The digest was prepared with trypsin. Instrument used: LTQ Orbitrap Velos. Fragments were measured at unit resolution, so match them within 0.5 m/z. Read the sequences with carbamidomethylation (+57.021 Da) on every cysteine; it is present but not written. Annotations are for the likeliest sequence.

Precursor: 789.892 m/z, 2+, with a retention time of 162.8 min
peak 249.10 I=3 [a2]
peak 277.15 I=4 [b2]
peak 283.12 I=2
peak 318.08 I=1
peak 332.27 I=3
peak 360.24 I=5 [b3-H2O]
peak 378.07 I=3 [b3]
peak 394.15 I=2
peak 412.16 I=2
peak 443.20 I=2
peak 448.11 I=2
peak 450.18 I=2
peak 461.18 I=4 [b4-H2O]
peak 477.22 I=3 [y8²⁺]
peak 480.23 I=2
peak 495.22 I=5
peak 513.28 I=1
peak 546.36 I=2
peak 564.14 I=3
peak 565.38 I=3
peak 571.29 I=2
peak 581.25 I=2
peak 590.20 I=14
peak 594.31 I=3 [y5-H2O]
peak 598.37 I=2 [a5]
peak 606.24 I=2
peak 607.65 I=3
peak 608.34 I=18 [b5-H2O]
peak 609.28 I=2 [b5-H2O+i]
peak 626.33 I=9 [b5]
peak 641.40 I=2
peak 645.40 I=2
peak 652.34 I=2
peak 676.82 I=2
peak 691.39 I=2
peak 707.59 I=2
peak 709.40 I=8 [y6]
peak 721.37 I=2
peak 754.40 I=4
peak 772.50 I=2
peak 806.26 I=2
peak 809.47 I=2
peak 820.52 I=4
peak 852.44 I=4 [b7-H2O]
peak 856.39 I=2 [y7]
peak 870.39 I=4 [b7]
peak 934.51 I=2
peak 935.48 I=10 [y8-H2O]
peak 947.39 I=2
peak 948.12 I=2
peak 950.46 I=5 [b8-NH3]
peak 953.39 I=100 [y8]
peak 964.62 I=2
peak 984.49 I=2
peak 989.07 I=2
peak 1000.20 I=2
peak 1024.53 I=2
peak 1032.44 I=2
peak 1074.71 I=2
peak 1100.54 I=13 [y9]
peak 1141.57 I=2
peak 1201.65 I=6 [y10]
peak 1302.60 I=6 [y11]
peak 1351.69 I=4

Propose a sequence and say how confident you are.
1) YLTTFPFPYMNGK - very high

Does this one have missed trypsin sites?
It has none.

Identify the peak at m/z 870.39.
The ion b7 accounts for m/z 870.39: the first 7 residues (YLTTFPF), charge 1+.

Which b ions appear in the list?
b2, b3, b5 and b7.

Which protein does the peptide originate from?
leucine--tRNA ligase (CGC21_33425, A0A3Q8II14), residues 41 to 53; the same sequence is also encoded elsewhere (other genes: 2).